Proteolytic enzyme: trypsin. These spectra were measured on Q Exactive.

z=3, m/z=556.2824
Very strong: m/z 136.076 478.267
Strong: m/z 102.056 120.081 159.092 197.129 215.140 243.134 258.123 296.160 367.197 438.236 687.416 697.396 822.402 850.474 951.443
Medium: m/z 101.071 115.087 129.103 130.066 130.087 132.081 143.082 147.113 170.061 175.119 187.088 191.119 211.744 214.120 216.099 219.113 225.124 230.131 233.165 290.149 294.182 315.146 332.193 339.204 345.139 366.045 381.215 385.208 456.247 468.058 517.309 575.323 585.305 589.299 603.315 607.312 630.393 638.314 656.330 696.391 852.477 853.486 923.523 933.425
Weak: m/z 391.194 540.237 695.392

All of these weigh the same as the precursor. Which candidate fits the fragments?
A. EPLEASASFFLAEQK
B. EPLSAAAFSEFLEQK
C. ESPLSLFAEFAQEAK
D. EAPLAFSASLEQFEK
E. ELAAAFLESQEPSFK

Option E.

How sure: secure
Labelled peaks:
imm Q 101.07
a1 102.06
int(AA-CO) 115.09
imm F 120.08
y1-H2O 129.10
y1-NH3 130.09
int(AA) 143.08
y1 147.11
int(AF-CO) 191.12
int(AAA) 214.12
a2 215.14
int(SQ) 216.10
int(AF) 219.11
b2-H2O 225.12
b2 243.13
int(AAF) 290.15
y2 294.18
b3-H2O 296.16
int(ESQ) 345.14
b4-H2O 367.20
y3 381.22
b4 385.21
b5-H2O 438.24
b5 456.25
y4 478.27
a6 575.32
b6-H2O 585.31
y5-H2O 589.30
b6 603.32
y5 607.31
y7 822.40
y8-H2O 933.43
y8 951.44